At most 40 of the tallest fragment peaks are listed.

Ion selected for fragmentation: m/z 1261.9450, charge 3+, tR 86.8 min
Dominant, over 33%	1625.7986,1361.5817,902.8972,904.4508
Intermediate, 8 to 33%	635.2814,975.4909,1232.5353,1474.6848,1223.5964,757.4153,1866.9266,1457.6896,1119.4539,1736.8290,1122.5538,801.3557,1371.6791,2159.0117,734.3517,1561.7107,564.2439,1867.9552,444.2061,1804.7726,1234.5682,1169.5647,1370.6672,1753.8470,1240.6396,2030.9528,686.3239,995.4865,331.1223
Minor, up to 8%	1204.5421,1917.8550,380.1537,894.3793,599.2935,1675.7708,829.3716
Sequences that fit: {"DRMPVSDC(cam)SALELSNEIIQPASFTFAGLVAC(cam)QEK": 0.99}
Mods: carbamidomethylation on C8 and carbamidomethylation on C31; Elemental formula: C162H259N43O55S3; Species: Dreissena polymorpha
Annotated peaks: [(331.12, "int. SNE"), (444.21, "int. ELSN"), (564.24, "y(4)"), (599.29, "b(5)"), (635.28, "y(5)"), (686.32, "b(6)"), (734.35, "y(6)"), (801.36, "b(7)"), (829.37, "b(15)-18(2+)"), (894.38, "b(16)-17(2+)"), (902.90, "b(16)(2+)"), (904.45, "y(8)"), (975.49, "y(9)"), (1119.45, "b(10)"), (1122.55, "y(10)"), (1204.54, "a(11)"), (1223.60, "y(11)"), (1232.54, "b(11)"), (1361.58, "b(12)"), (1370.67, "y(12)"), (1371.68, "y(12)+i"), (1457.69, "y(13)"), (1474.68, "b(13)"), (1561.71, "b(14)"), (1625.80, "y(15)"), (1675.77, "b(15)"), (1736.83, "y(16)-17"), (1753.85, "y(16)"), (1804.77, "b(16)"), (1866.93, "y(17)"), (1917.86, "b(17)"), (2030.95, "b(18)"), (2159.01, "b(19)")]

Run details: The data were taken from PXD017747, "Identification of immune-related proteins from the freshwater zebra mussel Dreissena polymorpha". The material is from Dreissena polymorpha. Proteins were cut into peptides with trypsin. The measurements were made on Q Exactive HF.